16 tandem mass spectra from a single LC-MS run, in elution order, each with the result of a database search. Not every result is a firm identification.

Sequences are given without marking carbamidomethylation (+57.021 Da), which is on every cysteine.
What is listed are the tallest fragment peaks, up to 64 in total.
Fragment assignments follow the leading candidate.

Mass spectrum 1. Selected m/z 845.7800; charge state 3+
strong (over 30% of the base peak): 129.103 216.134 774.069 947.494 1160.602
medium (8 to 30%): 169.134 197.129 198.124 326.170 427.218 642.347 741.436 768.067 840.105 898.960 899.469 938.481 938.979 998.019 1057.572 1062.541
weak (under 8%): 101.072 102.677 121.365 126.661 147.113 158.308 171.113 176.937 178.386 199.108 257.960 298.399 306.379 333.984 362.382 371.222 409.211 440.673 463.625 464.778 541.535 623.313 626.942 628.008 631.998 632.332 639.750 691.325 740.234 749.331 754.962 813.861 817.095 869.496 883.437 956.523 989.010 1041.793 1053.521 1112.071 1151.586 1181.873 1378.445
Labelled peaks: y1 (147.113), y6 (741.436), y6++ (371.222), y7 (869.496), y8 (956.523), y9 (1057.572), y16++ (898.960), y17++ (947.494), y18++ (998.019), y19++ (1062.541), y20++ (1112.071), y21++ (1160.602), y21+++ (774.069), b2 (216.134), b6 (642.347), y1-H2O (129.103), y17-H2O++ (938.481), y17-NH3++ (938.979), y18-H2O++ (989.010), y21-H2O++ (1151.586), b2-H2O (198.124), b2-NH3 (199.108), prec-NH3+++ (840.105), internal PV-CO (169.134), internal PV (197.129), internal PVE (326.170), internal PVET (427.218), immonium Q (101.072), y16++ iso1 (899.469)
Candidate: SKPVETPPEQNGTLTSQPNNRLK (prob. 0.99)

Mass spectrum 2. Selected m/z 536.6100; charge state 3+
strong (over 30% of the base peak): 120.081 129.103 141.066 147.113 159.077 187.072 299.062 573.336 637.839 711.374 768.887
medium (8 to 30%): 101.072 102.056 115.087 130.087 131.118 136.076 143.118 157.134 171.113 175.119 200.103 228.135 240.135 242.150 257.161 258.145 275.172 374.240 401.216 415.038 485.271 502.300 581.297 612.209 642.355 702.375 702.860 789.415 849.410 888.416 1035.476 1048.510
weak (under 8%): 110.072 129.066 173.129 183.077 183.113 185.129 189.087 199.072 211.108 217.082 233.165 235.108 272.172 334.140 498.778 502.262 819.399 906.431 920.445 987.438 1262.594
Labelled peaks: y1 (147.113), y2 (275.172), y3 (374.240), y4 (502.300), y5 (573.336), y6 (702.375), y7 (789.415), y10++ (581.297), y11++ (637.839), y12++ (711.374), y13++ (768.887), b2 (187.072), b3 (334.140), b7 (819.399), b8 (906.431), b9 (1035.476), y1-H2O (129.103), y1-NH3 (130.087), y2-H2O (257.161), y2-NH3 (258.145), y4-NH3 (485.271), y12-NH3++ (702.860), b8-H2O (888.416), a2 (159.077), internal ES-CO (189.087), internal ES-H2O (199.072), internal AQ (200.103), internal ES (217.082), internal QV (228.135), immonium Q (101.072), immonium E (102.056), immonium F (120.081)
Candidate: ADFIRESSEAQVQK (prob. 0.90)

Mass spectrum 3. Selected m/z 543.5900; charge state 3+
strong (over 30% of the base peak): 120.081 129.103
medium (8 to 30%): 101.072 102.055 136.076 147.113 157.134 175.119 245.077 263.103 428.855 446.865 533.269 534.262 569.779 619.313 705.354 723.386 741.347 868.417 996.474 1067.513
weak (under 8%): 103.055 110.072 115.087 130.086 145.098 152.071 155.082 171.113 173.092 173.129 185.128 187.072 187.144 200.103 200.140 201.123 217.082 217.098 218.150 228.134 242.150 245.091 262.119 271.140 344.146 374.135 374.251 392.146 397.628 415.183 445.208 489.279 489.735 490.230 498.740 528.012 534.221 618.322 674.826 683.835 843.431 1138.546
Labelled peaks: y1 (175.119), y3 (374.251), y4 (489.279), y5 (618.322), y6 (705.354), y7 (868.417), y8 (996.474), y8++ (498.740), y9 (1067.513), y9++ (534.262), y10 (1138.546), y10++ (569.779), y11++ (619.313), y12++ (683.835), y13++ (741.347), b2 (263.103), b3 (392.146), y8-H2O++ (489.735), y8-NH3++ (490.230), y12-H2O++ (674.826), b2-H2O (245.091), b3-H2O (374.135), internal VA (171.113), internal AQ (200.103), internal KA (200.140), internal SE (217.082), internal VAA (242.150), internal N[Deamidated]E (245.077), internal AAQ (271.140), internal N[Deamidated]EV (344.146), internal N[Deamidated]EVA (415.183), immonium Q (101.072), immonium E (102.055), immonium F (120.081), immonium Y (136.076)
Candidate: FN[Deamidated]EVAAQYSEDKAR (prob. 0.99)

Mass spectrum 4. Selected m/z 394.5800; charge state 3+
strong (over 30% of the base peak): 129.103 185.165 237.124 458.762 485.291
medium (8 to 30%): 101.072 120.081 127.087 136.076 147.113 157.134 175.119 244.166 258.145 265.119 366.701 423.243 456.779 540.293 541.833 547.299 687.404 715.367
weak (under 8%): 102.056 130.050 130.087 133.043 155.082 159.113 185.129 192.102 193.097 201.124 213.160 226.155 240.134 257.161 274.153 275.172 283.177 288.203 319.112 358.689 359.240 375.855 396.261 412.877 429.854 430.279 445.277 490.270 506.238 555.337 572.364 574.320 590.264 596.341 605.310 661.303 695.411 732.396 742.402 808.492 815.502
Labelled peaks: y1 (147.113), y2 (275.172), y4 (445.277), y5 (574.320), y6 (687.404), y7 (815.502), y8++ (456.779), y9++ (485.291), y10++ (541.833), b2 (213.160), b8 (808.492), y1-H2O (129.103), y1-NH3 (130.087), y2-H2O (257.161), y2-NH3 (258.145), a2 (185.165), internal GPK (283.177), internal LGPK (396.261), immonium Q (101.072), immonium E (102.056)
Candidate: VLGPKIEAVQK (prob. 0.99)

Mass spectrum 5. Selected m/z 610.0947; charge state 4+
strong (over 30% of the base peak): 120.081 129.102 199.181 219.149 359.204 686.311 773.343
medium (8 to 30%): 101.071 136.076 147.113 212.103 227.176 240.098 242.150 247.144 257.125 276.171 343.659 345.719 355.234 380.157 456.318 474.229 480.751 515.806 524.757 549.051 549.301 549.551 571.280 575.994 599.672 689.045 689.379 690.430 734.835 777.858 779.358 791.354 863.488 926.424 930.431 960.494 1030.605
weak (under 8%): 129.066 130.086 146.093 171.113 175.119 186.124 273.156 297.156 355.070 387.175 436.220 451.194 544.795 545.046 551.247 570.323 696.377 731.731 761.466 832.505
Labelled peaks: y1 (147.113), y4 (456.318), y6 (690.430), y6++ (345.719), y7 (761.466), y8 (832.505), y10 (1030.605), y10++ (515.806), y17++ (863.488), y17+++ (575.994), y18+++ (599.672), b2 (227.176), b3 (355.234), y1-H2O (129.102), y1-NH3 (130.086), a2 (199.181), internal PAQ (297.156), immonium Q (101.071)
Candidate: LLQQGTAPAQAKAEPTAAPHPVLK (prob. 0.90)

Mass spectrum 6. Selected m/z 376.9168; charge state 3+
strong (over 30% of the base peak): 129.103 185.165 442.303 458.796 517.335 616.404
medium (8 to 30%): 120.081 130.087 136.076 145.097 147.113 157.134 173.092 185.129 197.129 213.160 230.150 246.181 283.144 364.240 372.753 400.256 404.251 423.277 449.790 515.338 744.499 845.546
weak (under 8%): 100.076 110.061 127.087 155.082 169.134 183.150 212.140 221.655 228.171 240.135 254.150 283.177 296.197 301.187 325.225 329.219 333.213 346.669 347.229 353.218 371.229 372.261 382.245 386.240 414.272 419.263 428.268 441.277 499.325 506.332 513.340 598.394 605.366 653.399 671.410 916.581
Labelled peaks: y1 (147.113), y2 (246.181), y3 (347.229), y4 (404.251), y5 (517.335), y6 (616.404), y7 (744.499), y7++ (372.753), y8 (845.546), y8++ (423.277), y9 (916.581), y9++ (458.796), y10++ (515.338), b2 (213.160), b5 (513.340), y1-H2O (129.103), y1-NH3 (130.087), y2-H2O (228.171), y3-H2O (329.219), y4-H2O (386.240), y5-H2O (499.325), y6-H2O (598.394), y7-NH3++ (364.240), y8-H2O++ (414.272), y9-H2O++ (449.790), y10-H2O++ (506.332), a2 (185.165), internal AT-CO (145.097), internal AT-H2O (155.082), internal IA-CO (157.134), internal AT (173.092), internal IA (185.129), internal TK-H2O (212.140), internal TK (230.150), internal ATK-H2O (283.177), internal ATK (301.187), internal VLGT (371.229), internal ATKV (400.256), internal TKVL (442.303)
Candidate: VIATKVLGTVK (prob. 0.50) / VLATKVLGTVK (prob. 0.50)

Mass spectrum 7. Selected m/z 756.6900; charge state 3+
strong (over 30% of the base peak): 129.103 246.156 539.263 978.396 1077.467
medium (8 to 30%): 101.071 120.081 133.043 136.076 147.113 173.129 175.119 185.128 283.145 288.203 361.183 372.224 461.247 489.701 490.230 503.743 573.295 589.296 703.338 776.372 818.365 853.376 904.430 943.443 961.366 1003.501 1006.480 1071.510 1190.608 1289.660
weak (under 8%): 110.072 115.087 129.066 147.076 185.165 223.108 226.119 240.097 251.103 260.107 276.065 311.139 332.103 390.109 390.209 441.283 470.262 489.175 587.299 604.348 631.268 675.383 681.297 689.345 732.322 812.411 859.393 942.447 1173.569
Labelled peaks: y1 (175.119), y2 (246.156), y3 (361.183), y4 (490.230), y5 (589.296), y6 (703.338), y7 (818.365), y8 (978.396), y8++ (489.701), y9 (1077.467), b4 (441.283), b5 (604.348), b6 (675.383), b9 (1006.480), b9++ (503.743), b10++ (539.263), b11 (1190.608), b12 (1289.660), y8-NH3 (961.366), b11-NH3 (1173.569), internal AL (185.128), internal VC (260.107), internal CD (276.065), internal CGN (332.103), internal CDN (390.109), internal VCDN (489.175), immonium Q (101.071), immonium C(cam) (133.043), immonium Y (136.076)
Candidate: KALQYACGNALVCDNVEDAR selected as M+1 (prob. 0.90)

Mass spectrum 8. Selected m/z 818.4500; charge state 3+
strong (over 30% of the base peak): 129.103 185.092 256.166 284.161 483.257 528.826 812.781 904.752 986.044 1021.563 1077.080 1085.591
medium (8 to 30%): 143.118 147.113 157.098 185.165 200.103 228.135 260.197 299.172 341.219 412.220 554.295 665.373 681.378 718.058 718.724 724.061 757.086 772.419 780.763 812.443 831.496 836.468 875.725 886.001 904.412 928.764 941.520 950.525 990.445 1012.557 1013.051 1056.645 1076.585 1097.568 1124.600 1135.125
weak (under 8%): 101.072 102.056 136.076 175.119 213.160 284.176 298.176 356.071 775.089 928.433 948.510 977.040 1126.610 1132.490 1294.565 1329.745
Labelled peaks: y1 (147.113), y2 (260.197), y7 (831.496), y9 (1056.645), y9++ (528.826), y12 (1329.745), y12++ (665.373), y14++ (772.419), y15++ (836.468), y16++ (886.001), y17++ (950.525), y18++ (986.044), y19++ (1021.563), y20++ (1085.591), y20+++ (724.061), y21++ (1135.125), y21+++ (757.086), y22+++ (780.763), b2 (185.092), b3 (284.161), b4 (412.220), b5 (483.257), b6 (554.295), b11 (1124.600), b21++ (1097.568), y1-H2O (129.103), y17-H2O++ (941.520), y18-H2O++ (977.040), y19-H2O++ (1012.557), y19-NH3++ (1013.051), y20-H2O++ (1076.585), y20-NH3++ (1077.080), y21-NH3++ (1126.610), a2 (157.098), a3 (256.166), prec-H2O+++ (812.443), internal QA (200.103), internal VQ (228.135), internal AVQ (299.172), immonium Q (101.072), immonium E (102.056), prec-H2O+++ iso1 (812.781)
Candidate: [Acetyl]-AAVQAAEVKVDGSEPKLSKNELK (prob. 0.99)

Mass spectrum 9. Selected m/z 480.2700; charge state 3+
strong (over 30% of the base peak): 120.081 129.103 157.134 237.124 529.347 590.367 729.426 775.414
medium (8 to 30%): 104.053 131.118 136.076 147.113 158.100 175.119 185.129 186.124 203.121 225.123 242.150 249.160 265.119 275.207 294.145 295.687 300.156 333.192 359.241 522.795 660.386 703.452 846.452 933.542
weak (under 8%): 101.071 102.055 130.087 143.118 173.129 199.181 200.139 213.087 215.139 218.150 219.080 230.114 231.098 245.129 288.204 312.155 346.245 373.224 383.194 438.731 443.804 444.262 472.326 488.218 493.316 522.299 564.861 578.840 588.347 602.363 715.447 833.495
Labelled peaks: y1 (147.113), y2 (218.150), y3 (346.245), y4 (493.316), y5 (590.367), y5++ (295.687), y6 (703.452), y8 (933.542), b2 (265.119), y1-H2O (129.103), y1-NH3 (130.087), y2-H2O (200.139), y9-H2O++ (522.299), y9-NH3++ (522.795), y10-H2O++ (578.840), a2 (237.124), internal PFK (373.224), internal PFKA (444.262), immonium Q (101.071), immonium E (102.055), immonium F (120.081), immonium Y (136.076)
Candidate: TYIQTELPFKAK (prob. 0.99)

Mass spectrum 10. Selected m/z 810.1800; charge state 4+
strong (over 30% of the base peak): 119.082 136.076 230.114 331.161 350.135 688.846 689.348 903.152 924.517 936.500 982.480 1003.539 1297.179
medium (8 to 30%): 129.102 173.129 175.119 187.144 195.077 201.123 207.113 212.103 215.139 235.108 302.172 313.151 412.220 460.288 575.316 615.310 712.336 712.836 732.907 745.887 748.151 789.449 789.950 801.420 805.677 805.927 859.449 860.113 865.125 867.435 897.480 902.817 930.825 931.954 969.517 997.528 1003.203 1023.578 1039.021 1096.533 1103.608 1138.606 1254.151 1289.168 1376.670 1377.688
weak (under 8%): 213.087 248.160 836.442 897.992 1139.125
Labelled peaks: y2 (248.160), y5 (615.310), y8 (924.517), y9 (1023.578), y10 (1138.606), y13++ (732.907), y14++ (789.449), y16++ (897.480), y20++ (1103.608), y21++ (1139.125), y24++ (1297.179), y24+++ (865.125), y25+++ (902.817), y26+++ (936.500), y27+++ (969.517), y28+++ (1003.203), b2 (230.114), b3 (331.161), y1-H2O (129.102), b2-H2O (212.103), b2-NH3 (213.087), b3-H2O (313.151), b4-H2O (412.220), prec-NH3++++ (805.677), internal TV-CO (173.129), internal TI-CO (187.144), internal TV (201.123), internal TI (215.139), internal TVT (302.172), y14++ iso1 (789.950), prec-NH3++++ iso1 (805.927), y25+++ iso1 (903.152), y28+++ iso1 (1003.539)
Candidate: TQTVTISDNANAVKSEIPTKDVPIVHTETK selected as M+1 (prob. 0.75) / TQTVTISDN[Deamidated]ANAVKSEIPTKDVPIVHTETK (prob. 0.15)

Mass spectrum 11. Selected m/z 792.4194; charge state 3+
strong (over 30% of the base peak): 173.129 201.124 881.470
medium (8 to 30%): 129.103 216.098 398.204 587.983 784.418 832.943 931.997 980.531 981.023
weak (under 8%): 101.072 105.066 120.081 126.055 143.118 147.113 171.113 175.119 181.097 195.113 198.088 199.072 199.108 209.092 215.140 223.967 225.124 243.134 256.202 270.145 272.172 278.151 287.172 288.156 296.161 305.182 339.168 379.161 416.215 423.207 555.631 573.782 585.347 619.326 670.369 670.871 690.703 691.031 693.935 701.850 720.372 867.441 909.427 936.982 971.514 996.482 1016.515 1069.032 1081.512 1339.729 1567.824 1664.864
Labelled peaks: y1 (175.119), y2 (272.172), y5 (585.347), y9 (1016.515), y12 (1339.729), y12++ (670.369), y14 (1567.824), y14++ (784.418), y15++ (832.943), y16++ (881.470), y17++ (931.997), b2 (201.124), b3 (288.156), b4 (416.215), y18-H2O++ (971.514), b3-H2O (270.145), b4-H2O (398.204), a2 (173.129), internal PT-CO (171.113), internal PT-H2O (181.097), internal PP (195.113), internal SQ-H2O (198.088), internal PT (199.108), internal SQ (216.098), internal PTP-H2O (278.151), internal PTP (296.161), internal PPPM (423.207), immonium Q (101.072)
Candidate: SLSQPTPPPMPILSQSEAKNPR (prob. 0.99)

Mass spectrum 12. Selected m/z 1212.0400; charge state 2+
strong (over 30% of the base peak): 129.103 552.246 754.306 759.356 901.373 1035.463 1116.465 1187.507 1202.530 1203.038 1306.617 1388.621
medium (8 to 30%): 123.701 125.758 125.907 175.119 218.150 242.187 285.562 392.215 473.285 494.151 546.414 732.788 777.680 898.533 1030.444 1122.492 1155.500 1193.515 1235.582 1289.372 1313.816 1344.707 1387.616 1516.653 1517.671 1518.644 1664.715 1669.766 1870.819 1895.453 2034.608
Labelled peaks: y2 (218.150), y4 (392.215), y5 (552.246), y7 (754.306), y8 (901.373), y10 (1116.465), y11 (1187.507), y13 (1387.616), y14 (1516.653), b2 (242.187), b7 (759.356), b9 (1035.463), b10 (1122.492), b11 (1235.582), b12 (1306.617), b17 (1870.819), y1-H2O (129.103), prec-H2O++ (1202.530), prec-NH3++ (1203.038), y13 iso1 (1388.621)
Candidate: IKSGEEDFESLASQFSDCSSAK selected as M+1 (prob. 0.90)

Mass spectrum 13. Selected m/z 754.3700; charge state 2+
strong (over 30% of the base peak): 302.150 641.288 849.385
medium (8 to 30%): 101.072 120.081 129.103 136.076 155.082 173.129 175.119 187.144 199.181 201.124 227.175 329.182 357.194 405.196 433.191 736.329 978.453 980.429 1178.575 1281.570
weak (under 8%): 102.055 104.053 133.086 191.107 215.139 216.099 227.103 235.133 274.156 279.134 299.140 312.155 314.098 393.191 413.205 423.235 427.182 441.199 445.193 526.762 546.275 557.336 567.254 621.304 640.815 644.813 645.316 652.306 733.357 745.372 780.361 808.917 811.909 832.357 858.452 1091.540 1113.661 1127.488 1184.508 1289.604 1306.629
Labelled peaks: y1 (175.119), y3 (393.191), y5 (621.304), y6 (736.329), y8 (978.453), y9 (1091.540), y9++ (546.275), y10 (1178.575), y11 (1306.629), b2 (201.124), b3 (329.182), y11-NH3 (1289.604), y11-H2O++ (644.813), b3-NH3 (312.155), a2 (173.129), immonium Q (101.072), immonium E (102.055), immonium M (104.053), y11-H2O++ iso1 (645.316)
Candidate: TVQSLEIDLDSMR selected as M+1 (prob. 0.80) / TVQ[Deamidated]SLEIDLDSMR (prob. 0.10)

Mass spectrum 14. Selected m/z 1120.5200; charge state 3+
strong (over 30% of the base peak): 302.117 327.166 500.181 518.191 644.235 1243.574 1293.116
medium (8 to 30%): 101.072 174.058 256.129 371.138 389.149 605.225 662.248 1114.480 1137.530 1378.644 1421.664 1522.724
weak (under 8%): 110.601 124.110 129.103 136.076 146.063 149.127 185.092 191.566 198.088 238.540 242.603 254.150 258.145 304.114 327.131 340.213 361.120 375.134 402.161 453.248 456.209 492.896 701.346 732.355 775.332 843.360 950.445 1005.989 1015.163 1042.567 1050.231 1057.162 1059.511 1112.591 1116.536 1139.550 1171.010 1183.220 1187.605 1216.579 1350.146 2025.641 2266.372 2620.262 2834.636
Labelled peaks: y18++ (1137.530), y20++ (1243.574), y21++ (1293.116), y24++ (1421.664), b1 (174.058), b2 (302.117), b3 (389.149), b4 (518.191), b5 (605.225), b6 (662.248), b7 (775.332), y1-H2O (129.103), b3-H2O (371.138), b4-H2O (500.181), b6-H2O (644.235), a1 (146.063), internal SGI (258.145), internal SES (304.114), immonium Q (101.072), immonium Y (136.076)
Candidate: [Acetyl]-MQSESGIVPDFEVGEEFHEEPKTYYELK (prob. 0.90)

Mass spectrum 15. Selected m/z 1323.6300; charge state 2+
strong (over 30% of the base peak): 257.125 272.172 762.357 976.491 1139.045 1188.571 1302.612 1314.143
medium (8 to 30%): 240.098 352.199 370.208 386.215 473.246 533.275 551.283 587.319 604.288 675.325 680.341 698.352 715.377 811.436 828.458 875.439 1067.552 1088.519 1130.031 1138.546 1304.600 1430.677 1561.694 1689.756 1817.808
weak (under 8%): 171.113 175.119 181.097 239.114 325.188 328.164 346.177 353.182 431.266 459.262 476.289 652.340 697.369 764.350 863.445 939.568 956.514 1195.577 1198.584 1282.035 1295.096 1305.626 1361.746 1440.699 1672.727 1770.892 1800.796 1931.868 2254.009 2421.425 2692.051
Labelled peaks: y1 (175.119), y2 (272.172), y3 (386.215), y4 (473.246), y5 (604.288), y6 (675.325), y7 (762.357), y8 (875.439), y9 (976.491), y11 (1188.571), y12 (1302.612), y13 (1430.677), y14 (1561.694), y15 (1689.756), y16 (1817.808), y20++ (1138.546), b2 (257.125), b3 (370.208), b6 (715.377), b7 (828.458), b8 (956.514), y15-NH3 (1672.727), y16-NH3 (1800.796), y20-NH3++ (1130.031), b2-H2O (239.114), b2-NH3 (240.098), b3-H2O (352.199), b3-NH3 (353.182), b5-NH3 (551.283), b6-H2O (697.369), b6-NH3 (698.352), b7-NH3 (811.436), b9-NH3 (1067.552), b10-NH3 (1198.584), b12-NH3 (1440.699), prec-H2O++ (1314.143), internal PTF-H2O (328.164), internal PTF (346.177), internal LPTF (459.262), internal PTFLQ (587.319), y20++ iso1 (1139.045)
Candidate: QQLPTFLQQMQNPDTLSAMSNPR selected as M+1 (prob. 0.80) / QQLPTFLQ[Deamidated]QMQNPDTLSAMSNPR (prob. 0.05)

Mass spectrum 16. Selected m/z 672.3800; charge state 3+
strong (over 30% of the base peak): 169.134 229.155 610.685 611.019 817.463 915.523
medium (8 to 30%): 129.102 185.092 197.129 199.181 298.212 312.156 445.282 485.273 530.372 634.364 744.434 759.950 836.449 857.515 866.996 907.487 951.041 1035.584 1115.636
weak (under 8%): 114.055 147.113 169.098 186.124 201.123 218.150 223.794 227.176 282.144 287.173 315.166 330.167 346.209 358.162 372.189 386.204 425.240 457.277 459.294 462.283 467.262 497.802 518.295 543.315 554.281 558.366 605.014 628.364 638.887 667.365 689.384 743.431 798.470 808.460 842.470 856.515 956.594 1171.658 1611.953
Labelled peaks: y1 (147.113), y2 (218.150), y3 (346.209), y4 (459.294), y6 (689.384), y7 (836.449), y8 (907.487), y9 (1035.584), y9++ (518.295), y11++ (638.887), y13++ (759.950), y14++ (817.463), y15++ (866.996), y16++ (915.523), y16+++ (610.685), y17++ (951.041), y17+++ (634.364), y1-H2O (129.102), y2-NH3 (201.123), y14-H2O++ (808.460), internal PVD (312.156), internal DLE (358.162), internal PVDL (425.240), internal PVDLE (554.281), internal PVDLEL (667.365), y16+++ iso1 (611.019)
Candidate: [Carbamyl]-AAPVDLELKKAFTELQAK (prob. 0.99)

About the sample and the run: This one is from Homo sapiens. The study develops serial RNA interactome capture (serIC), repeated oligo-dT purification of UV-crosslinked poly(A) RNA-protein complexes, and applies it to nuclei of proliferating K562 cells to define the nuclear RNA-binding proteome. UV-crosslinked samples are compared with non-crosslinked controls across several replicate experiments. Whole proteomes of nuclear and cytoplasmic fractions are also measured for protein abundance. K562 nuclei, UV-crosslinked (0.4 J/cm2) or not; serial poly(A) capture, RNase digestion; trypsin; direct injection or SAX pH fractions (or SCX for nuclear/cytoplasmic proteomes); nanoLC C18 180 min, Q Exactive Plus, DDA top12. Protein cleavage by trypsin. Note that fragmentation was by HCD.